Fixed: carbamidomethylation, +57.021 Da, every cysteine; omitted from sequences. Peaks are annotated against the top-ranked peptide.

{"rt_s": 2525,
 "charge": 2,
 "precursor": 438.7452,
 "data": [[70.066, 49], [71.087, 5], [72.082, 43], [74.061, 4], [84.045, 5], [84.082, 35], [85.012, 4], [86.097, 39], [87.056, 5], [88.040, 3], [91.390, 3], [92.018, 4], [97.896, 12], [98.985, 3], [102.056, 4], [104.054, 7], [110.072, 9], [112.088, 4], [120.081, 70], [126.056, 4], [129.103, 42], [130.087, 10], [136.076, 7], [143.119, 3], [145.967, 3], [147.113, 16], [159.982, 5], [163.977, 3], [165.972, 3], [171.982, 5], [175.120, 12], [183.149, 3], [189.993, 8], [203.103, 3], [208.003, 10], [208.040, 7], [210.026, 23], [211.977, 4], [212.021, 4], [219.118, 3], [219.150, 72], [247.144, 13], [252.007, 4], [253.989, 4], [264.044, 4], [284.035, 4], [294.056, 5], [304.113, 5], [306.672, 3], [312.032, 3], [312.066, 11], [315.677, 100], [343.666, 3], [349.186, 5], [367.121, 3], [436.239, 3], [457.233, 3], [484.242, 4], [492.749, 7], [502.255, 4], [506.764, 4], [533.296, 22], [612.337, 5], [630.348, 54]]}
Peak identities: y1 = 147.113; y4 = 436.239; y5 = 533.296; y6 = 630.348; y6 2+ = 315.677; b2 = 247.144; y1-H2O = 129.103; y1-NH3 = 130.087; y6-H2O = 612.337; y6-H2O 2+ = 306.672; a2 = 219.150; int(PPTST) = 484.242; imm(P) = 70.066; imm(V) = 72.082; imm(T) = 74.061; imm(K-NH3) = 84.082; imm(F) = 120.081
Assignment: FVPPTSTK - 95%
Mods: none
Formula: C41H65N9O12
Error: +0.7 ppm
Matched intensity: 66%
Backbone bonds with an ion: 4 of 7
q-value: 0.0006
Organism: Arabidopsis thaliana
Measured neutral mass: 875.476 Da
Order not fixed by the main ion series: F1-V2, T5-T7

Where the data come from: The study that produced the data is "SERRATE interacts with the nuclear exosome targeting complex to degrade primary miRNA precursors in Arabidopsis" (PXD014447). Organism of origin: Arabidopsis thaliana. Flowers ground in liquid nitrogen, lysed, anti-GFP or anti-FLAG magnetic microbead IP (μMACS), elution, trypsin digestion; nanoLC-MS/MS on EASY-nanoLC-1000 with Q Exactive Plus; Mascot/Proline, spectral counting. The protein sample was treated with trypsin for digestion.